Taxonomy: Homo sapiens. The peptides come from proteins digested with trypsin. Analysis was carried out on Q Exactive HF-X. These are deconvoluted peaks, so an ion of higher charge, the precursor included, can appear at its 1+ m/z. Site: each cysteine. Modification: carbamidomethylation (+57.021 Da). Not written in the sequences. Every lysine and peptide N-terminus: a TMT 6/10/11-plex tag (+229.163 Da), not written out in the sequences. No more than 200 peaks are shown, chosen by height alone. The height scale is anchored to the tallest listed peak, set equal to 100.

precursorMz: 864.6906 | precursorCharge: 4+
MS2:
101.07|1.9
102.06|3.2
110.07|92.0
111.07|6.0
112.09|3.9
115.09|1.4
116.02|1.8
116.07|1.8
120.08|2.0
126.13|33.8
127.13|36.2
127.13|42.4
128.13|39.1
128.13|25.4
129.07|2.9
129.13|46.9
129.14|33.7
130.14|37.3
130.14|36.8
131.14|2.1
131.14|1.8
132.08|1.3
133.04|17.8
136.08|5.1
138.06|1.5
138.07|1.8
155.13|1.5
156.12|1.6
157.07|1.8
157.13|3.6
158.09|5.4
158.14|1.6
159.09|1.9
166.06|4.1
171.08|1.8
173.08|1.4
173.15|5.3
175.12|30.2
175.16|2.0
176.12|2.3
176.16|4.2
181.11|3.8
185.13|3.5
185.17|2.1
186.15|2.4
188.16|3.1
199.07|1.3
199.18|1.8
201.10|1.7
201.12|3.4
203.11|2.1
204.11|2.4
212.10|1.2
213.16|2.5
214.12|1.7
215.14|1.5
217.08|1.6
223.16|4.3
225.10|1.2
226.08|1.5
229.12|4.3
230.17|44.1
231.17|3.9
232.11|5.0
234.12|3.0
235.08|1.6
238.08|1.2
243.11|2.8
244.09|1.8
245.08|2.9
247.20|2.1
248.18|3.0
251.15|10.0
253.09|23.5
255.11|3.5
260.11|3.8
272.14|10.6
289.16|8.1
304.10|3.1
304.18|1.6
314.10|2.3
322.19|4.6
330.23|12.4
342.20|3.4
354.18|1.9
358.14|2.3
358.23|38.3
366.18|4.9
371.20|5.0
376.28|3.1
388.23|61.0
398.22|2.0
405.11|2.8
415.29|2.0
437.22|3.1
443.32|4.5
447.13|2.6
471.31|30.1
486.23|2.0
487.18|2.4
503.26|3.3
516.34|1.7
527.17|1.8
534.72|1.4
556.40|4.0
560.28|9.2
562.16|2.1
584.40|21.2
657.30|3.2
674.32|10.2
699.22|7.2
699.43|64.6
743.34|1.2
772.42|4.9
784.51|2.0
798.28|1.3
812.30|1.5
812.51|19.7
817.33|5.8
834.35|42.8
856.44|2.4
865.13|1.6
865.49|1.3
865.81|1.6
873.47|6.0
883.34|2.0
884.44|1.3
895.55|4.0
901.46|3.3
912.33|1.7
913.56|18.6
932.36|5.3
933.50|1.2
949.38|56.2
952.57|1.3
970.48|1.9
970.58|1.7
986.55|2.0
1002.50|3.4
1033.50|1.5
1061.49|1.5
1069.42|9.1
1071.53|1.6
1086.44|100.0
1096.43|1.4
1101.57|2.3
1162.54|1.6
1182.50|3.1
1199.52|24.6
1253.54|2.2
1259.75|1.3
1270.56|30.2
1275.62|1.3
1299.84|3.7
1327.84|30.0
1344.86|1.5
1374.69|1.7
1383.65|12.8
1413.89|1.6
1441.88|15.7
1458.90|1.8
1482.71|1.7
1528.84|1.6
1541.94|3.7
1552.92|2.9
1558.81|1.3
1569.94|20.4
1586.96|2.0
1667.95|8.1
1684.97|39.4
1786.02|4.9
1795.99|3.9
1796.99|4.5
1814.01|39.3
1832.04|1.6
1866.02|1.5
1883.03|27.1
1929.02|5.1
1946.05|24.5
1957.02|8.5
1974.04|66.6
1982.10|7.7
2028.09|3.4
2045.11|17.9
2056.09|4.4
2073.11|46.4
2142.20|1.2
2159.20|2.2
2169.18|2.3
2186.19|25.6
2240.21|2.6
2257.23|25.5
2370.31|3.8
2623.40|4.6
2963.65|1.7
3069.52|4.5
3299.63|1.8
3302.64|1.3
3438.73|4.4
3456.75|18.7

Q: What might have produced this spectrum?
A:
  QLIDITGKNQDECVIALHDCNGDVNR - 0.99

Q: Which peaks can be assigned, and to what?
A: {"175.12": "y1 +R", "289.16": "y2 +N", "388.23": "y3 +V", "503.26": "y4 +D", "560.28": "y5 +G", "674.32": "y6 +N", "834.35": "y7 +C", "949.38": "y8 +D", "1086.44": "y9 +H", "1199.52": "y10 +L", "1270.56": "y11 +A", "1383.65": "y12 +I", "1482.71": "y13 +V", "358.23": "b1 +Q", "471.31": "b2 +L", "584.40": "b3 +I", "699.43": "b4 +D", "812.51": "b5 +I", "913.56": "b6 +T", "970.58": "b7 +G", "1327.84": "b8 +K", "1441.88": "b9 +N", "1569.94": "b10 +Q", "1684.97": "b11 +D", "1814.01": "b12 +E", "1974.04": "b13 +C", "2073.11": "b14 +V", "2186.19": "b15 +I", "2257.23": "b16 +A", "2370.31": "b17 +L", "158.09": "y1-NH3", "272.14": "y2-NH3", "371.20": "y3-NH3", "486.23": "y4-NH3", "657.30": "y6-NH3", "817.33": "y7-NH3", "932.36": "y8-NH3", "1069.42": "y9-NH3", "534.72": "y9-H2O++", "1182.50": "y10-NH3", "1253.54": "y11-NH3", "895.55": "b6-H2O", "952.57": "b7-H2O", "1552.92": "b10-NH3", "1667.95": "b11-NH3", "1795.99": "b12-H2O", "1957.02": "b13-NH3", "2056.09": "b14-NH3", "2169.18": "b15-NH3", "2240.21": "b16-NH3", "330.23": "a1", "443.32": "a2", "556.40": "a3", "784.51": "a5", "1299.84": "a8", "1413.89": "a9", "1541.94": "a10", "1786.02": "a12", "1946.05": "a13", "2045.11": "a14", "157.13": "int(IA-CO)", "185.13": "int(IA)", "185.17": "int(VI-CO)", "201.12": "int(ID-CO)", "213.16": "int(VI)", "214.12": "int(VN)", "215.14": "int(IT)", "217.08": "int(DE-CO)", "223.16": "int(LH-CO)", "225.10": "int(HD-CO)", "229.12": "int(ID)", "232.11": "int(CV-CO)", "243.11": "int(NQ)", "244.09": "int(QD)", "245.08": "int(DE)", "251.15": "int(LH)", "253.09": "int(HD)", "260.11": "int(CV)", "322.19": "int(ALH)", "342.20": "int(LID)", "358.14": "int(NQD)", "366.18": "int(LHD)", "405.11": "int(DEC)", "415.29": "int(GK)", "437.22": "int(ALHD)", "447.13": "int(DCNG)", "487.18": "int(NQDE)", "516.34": "int(TGK)", "527.17": "int(HDCN)", "101.07": "imm. Q", "102.06": "imm. E", "110.07": "imm. H", "112.09": "imm. R-NH3", "133.04": "imm. C(cam)", "230.17": "tag ion", "126.13": "reporter ion", "127.13": "reporter ion", "127.13": "reporter ion", "128.13": "reporter ion", "128.13": "reporter ion", "129.13": "reporter ion", "129.14": "reporter ion", "130.14": "reporter ion", "130.14": "reporter ion", "131.14": "reporter ion", "131.14": "reporter ion", "111.07": "imm. H M+1", "176.12": "y1 M+1", "231.17": "tag ion M+1", "1796.99": "b12-H2O M+1"}

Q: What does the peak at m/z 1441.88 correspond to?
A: m/z 1441.88 represents b9, namely the first 9 residues (QLIDITGKN), charge 1+.

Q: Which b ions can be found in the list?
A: b1, b2, b3, b4, b5, b6, b7, b8, b9, b10, b11, b12, b13, b14, b15, b16 and b17.

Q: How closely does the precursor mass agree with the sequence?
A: The calculated m/z is 864.6907, so the error is -0.2 ppm.

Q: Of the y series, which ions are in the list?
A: y1, y2, y3, y4, y5, y6, y7, y8, y9, y10, y11, y12 and y13.